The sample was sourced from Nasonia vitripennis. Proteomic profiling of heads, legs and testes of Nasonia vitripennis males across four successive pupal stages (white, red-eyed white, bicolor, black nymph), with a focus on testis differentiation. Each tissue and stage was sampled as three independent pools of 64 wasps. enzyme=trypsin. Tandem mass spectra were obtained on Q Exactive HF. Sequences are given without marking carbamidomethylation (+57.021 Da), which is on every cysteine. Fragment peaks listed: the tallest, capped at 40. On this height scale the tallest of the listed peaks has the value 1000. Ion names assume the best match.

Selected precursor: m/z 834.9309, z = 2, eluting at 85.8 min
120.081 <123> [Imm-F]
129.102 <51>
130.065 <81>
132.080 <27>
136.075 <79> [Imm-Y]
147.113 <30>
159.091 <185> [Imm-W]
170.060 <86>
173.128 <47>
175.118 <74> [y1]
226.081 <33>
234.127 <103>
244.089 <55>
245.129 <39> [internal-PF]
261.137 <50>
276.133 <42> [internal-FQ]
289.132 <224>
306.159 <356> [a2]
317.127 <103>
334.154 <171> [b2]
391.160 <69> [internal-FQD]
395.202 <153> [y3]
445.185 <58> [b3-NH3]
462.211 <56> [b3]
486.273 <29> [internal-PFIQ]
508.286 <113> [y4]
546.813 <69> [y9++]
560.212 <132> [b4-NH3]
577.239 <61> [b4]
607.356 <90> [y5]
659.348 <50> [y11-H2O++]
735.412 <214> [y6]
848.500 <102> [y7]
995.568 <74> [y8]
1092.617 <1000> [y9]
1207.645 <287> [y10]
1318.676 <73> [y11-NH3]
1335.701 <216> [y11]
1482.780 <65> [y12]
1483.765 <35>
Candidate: WFQDPFIQVIGYR - near certain, 99%
Formula: C82H113N19O19; Error: +0.7 ppm; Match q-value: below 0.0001; Stretches of unproven order: G11-Y12